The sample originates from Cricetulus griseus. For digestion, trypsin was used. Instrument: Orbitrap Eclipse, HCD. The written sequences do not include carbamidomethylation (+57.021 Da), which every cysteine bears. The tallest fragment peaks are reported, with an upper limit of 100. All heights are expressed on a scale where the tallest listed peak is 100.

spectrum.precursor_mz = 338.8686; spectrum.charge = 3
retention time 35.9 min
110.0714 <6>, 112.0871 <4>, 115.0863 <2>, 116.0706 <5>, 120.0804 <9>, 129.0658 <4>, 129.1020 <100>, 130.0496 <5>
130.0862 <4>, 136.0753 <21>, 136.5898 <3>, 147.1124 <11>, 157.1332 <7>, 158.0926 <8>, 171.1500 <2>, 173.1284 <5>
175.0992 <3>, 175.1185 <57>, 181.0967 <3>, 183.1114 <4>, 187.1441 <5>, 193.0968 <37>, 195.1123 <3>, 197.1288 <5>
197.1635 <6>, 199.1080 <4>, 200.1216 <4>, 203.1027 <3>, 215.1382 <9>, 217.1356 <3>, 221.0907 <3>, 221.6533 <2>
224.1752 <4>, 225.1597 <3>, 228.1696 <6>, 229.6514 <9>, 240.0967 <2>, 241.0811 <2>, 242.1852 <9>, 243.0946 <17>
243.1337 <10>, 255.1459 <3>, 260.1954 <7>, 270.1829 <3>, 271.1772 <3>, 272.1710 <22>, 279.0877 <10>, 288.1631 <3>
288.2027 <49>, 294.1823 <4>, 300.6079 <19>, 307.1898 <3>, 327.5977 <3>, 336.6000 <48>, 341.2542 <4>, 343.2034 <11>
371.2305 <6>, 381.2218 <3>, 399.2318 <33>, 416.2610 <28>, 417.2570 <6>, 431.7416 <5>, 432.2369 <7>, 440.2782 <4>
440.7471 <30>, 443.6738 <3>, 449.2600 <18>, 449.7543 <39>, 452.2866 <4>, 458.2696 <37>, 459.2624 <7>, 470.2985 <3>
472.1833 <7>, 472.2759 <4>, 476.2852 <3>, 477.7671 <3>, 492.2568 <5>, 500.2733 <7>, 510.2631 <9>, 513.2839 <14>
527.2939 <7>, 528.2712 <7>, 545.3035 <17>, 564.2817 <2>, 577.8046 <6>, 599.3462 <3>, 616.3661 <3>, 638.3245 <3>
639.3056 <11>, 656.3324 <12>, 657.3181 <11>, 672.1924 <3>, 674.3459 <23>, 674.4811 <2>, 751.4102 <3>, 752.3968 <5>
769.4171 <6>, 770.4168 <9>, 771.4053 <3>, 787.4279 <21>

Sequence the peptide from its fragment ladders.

Precursor neutral mass is 1013.584 Da (m/z 338.8686, charge state 3+).

y ladder, starting at 19.018 for water plus a proton, read from the C-terminus:
y1 175.1185: +156.1007 = R
y2 288.2027: +113.0842 = L/I
y3 416.2610: +128.0583 = Q
y4 545.3035: +129.0425 = E
y5 674.3459: +129.0424 = E
y6 787.4279: +113.0820 = L/I
Whole peptide (MH+) minus the last y ion: 227.16 = a gap, perhaps K + V

In the b series, reading runs from the N-terminus and begins at a proton (1.007):
b2 228.1696: +227.1623 = a gap, perhaps K + V
b3 341.2542: +113.0846 = L/I
b4 470.2985: +129.0443 = E

Reading, N- to C-terminus: [227.1623]LEEQLR (unresolved stretches are given as masses). L stands for leucine or isoleucine, which have the same mass.

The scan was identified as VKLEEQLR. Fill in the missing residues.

VK weighs 227.163, for the gap of 227.1623.
Peptide mass: 1013.587 Da (calculated).

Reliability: very strong, 99%
Ions assigned: imm. R-17 = 112.09, y1-17 = 158.09, y1 = 175.12, y3-17^2 = 200.12, b2 = 228.17, y2-17 = 271.18, y2 = 288.20, b3 = 341.25, KLE internal = 371.23, y3-17 = 399.23, y3 = 416.26, y7-18^2 = 449.26, y7-17^2 = 449.75, b4-18 = 452.29, y7^2 = 458.27, b4 = 470.30, KLEE internal = 500.27, y4-18 = 527.29, y4 = 545.30, y5-18 = 656.33, y5-17 = 657.32, y5 = 674.35, y6-18 = 769.42, y6 = 787.43